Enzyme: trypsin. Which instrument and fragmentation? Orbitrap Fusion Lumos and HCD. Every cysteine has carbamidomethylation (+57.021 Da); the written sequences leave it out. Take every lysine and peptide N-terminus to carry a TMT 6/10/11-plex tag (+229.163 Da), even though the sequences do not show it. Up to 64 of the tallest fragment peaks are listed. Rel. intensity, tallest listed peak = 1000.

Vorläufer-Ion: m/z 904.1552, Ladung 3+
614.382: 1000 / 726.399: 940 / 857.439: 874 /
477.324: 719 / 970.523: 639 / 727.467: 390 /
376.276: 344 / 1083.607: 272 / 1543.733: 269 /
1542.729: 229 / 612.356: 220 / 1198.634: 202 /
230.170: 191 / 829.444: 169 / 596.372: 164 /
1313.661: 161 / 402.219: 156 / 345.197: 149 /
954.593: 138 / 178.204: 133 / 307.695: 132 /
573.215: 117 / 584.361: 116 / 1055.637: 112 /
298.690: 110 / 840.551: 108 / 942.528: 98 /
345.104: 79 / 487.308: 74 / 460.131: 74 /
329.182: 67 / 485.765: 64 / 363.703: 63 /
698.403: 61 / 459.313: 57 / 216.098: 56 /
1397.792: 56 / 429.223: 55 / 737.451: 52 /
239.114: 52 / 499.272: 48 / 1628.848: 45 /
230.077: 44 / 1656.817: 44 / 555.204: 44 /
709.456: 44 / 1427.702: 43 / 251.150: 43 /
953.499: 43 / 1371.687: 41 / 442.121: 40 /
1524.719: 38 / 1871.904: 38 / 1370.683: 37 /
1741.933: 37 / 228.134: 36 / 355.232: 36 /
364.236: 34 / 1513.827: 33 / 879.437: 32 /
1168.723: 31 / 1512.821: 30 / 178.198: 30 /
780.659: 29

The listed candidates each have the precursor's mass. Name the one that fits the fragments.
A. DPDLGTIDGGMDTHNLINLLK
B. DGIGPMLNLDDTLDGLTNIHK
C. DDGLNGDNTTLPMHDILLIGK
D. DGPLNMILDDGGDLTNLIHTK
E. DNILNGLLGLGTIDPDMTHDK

DGPLNMILDDGGDLTNLIHTK, candidate D. Matched b and y ions: 2 for A, 5 for B, 2 for C, 25 for D and 3 for E.

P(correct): 0.99
Identified fragments:
mz,ion
216.098,int TN
228.134,int LN
230.077,int DGG
230.170,tag ion
239.114,int HT
251.150,int IH
298.690,y3-H2O(2+)
307.695,y3(2+)
329.182,int LTN
345.104,int DDGG
345.197,b1
355.232,y4-H2O(2+)
364.236,y4(2+)
376.276,y1
402.219,b2
459.313,y2-H2O
477.324,y2
499.272,b3
584.361,a4
596.372,y3-H2O
612.356,b4
614.382,y3
698.403,a5
709.456,y4-H2O
726.399,b5
727.467,y4
829.444,a6
840.551,y5
857.439,b6
942.528,a7
953.499,b7-NH3
954.593,y6
970.523,b7
1055.637,y7
1083.607,b8
1168.723,y8
1198.634,b9
1313.661,b10
1370.683,b11
1371.687,b11 isotope
1397.792,y11
1427.702,b12
1512.821,y12
1513.827,y12 isotope
1524.719,b13-H2O
1542.729,b13
1543.733,b13 isotope